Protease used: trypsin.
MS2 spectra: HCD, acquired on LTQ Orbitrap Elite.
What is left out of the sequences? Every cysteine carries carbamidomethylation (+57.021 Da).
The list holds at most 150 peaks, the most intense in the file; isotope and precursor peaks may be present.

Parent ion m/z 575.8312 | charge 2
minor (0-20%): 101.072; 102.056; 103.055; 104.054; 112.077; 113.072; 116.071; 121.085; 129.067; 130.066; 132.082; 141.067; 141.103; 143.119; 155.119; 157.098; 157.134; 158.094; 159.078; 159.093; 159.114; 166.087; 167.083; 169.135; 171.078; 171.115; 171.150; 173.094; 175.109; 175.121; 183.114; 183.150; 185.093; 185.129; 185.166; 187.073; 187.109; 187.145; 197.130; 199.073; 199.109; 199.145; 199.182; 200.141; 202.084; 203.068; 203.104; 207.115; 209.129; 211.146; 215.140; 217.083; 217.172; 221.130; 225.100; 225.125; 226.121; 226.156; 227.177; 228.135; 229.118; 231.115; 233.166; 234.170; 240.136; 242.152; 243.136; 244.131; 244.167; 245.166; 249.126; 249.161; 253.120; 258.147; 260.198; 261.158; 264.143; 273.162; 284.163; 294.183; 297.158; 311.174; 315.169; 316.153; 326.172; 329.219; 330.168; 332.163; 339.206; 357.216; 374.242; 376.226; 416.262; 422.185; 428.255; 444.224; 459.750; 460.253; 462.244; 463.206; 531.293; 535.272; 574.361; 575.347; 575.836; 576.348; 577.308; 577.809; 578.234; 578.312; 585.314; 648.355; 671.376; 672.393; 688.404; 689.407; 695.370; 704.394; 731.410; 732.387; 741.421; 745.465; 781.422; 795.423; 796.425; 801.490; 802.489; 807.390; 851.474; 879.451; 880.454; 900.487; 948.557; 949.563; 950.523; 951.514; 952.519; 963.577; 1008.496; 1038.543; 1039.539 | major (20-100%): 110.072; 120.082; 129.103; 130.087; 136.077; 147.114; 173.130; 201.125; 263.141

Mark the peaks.
mz,ion
120.082,imm. F
121.085,imm. F isotope
129.103,y1-H2O
130.087,y1-NH3
147.114,y1
175.109,a2
185.093,b2-H2O
203.104,b2
244.131,y2-NH3
261.158,y2
297.158,internal-INS-H2O
315.169,internal-INS
332.163,b3-H2O
357.216,y3-NH3
374.242,y3
428.255,internal-INSL
671.376,y6-NH3
688.404,y6
689.407,y6 isotope
801.490,y7
802.489,y7 isotope
948.557,y8
949.563,y8 isotope

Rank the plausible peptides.
* TTFINSLLNK	99%

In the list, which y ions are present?
y1, y2, y3, y6, y7 and y8.

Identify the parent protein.
Septation protein 7 (SEP7, Q59VX8), residues 50 to 59.

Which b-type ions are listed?
b2.

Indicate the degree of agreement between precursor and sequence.
Theoretical m/z = 575.8270, thus error = +7.4 ppm.